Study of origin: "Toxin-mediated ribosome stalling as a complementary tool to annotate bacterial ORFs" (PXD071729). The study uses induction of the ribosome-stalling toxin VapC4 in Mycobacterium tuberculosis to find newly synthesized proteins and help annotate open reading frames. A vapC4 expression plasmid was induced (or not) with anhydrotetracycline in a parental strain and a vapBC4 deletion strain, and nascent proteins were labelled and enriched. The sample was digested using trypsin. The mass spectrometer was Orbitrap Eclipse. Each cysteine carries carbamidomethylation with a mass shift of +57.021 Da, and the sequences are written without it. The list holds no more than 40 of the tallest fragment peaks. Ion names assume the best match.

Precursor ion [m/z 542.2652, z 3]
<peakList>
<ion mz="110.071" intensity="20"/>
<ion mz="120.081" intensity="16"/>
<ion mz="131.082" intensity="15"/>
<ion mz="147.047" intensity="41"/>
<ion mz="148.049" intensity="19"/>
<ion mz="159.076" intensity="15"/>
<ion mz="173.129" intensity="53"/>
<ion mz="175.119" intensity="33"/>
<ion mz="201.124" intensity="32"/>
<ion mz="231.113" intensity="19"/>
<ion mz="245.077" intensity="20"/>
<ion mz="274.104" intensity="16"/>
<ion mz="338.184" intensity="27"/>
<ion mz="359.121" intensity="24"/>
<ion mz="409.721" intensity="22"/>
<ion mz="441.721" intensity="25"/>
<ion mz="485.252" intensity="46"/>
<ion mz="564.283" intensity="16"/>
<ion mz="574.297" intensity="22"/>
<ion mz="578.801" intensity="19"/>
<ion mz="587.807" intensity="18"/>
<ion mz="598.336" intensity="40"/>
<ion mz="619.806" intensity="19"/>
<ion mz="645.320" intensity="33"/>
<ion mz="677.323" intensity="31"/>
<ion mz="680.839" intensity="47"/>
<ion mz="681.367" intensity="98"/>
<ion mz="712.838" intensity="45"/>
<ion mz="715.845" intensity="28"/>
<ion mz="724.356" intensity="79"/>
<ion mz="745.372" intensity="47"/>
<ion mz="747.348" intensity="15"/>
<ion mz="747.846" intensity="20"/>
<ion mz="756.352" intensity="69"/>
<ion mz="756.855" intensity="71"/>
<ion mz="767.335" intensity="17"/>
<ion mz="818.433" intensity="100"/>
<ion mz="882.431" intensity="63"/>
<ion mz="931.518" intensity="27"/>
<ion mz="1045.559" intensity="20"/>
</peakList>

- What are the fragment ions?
  110.071 imm(H) | 120.081 imm(F) | 131.082 int(SA-28) | 159.076 int(SA) | 173.129 a2 | 175.119 y1 | 201.124 b2 | 245.077 int(DE) | 274.104 int(SAD) | 338.184 y2 | 359.121 int(DEN) | 409.721 y6-64^2+ | 441.721 y6^2+ | 485.252 y3 | 587.807 y9-64^2+ | 598.336 y4 | 619.806 y9^2+ | 645.320 y10-64^2+ | 677.323 y10^2+ | 680.839 y11-64^2+ | 712.838 y11^2+ | 724.356 y12-64^2+ | 745.372 y5 | 747.348 y12-18^2+ | 747.846 y12-17^2+ | 756.352 y12^2+ | 756.855 y12^2+ isotope | 818.433 y6-64 | 882.431 y6 | 931.518 y7-64 | 1045.559 y8-64

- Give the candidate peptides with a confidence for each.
  * ISADENLHM[+15.9949]IFYR, 0.99